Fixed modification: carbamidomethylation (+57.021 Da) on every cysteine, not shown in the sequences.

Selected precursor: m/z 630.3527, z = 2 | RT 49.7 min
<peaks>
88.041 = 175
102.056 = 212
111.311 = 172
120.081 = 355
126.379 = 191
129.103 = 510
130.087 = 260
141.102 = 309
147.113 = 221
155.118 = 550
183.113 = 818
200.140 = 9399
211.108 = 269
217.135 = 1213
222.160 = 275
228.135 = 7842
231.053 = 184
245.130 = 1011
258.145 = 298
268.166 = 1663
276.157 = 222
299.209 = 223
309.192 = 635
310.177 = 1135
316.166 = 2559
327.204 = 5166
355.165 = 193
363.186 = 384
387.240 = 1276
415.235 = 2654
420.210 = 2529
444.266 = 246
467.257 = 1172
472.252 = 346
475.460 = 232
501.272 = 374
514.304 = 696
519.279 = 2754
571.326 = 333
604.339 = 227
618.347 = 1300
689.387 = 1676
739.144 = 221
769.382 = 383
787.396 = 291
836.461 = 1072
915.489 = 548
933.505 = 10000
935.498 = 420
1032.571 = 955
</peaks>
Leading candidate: NLVPFAVVGSEK, 0.99
Monoisotopic mass: 1258.6921 Da
Explained intensity: 88%
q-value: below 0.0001
Protein match: Septin-type G domain-containing protein (FUG_LOCUS355997, A0A2H3FXA9)
Residues: 229-240
Taxon: Gibberella zeae
Observed mass: 1258.691 Da
Peak assignments: 102.056 is immonium E, 120.081 is immonium F, 129.103 is y1-H2O, 130.087 is y1-NH3, 147.113 is y1, 200.140 is a2, 211.108 is b2-NH3, 217.135 is int PF-CO, 228.135 is b2, 245.130 is int PF, 258.145 is y2-H2O, 276.157 is y2, 299.209 is a3, 309.192 is b3-H2O, 310.177 is b3-NH3, 316.166 is int PFA, 327.204 is b3, 363.186 is y3, 415.235 is int VPFA, 420.210 is y4, 467.257 is y9²⁺, 501.272 is y5-H2O, 514.304 is int PFAVV, 519.279 is y5, 571.326 is b5, 618.347 is y6, 689.387 is y7, 836.461 is y8, 915.489 is y9-H2O, 933.505 is y9, 1032.571 is y10

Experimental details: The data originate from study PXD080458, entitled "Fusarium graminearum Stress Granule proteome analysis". The sample derives from Fusarium graminearum. The sample: extract: stress granule-enriched fraction. Proteins were digested with trypsin. The instrument in this experiment was Q Exactive.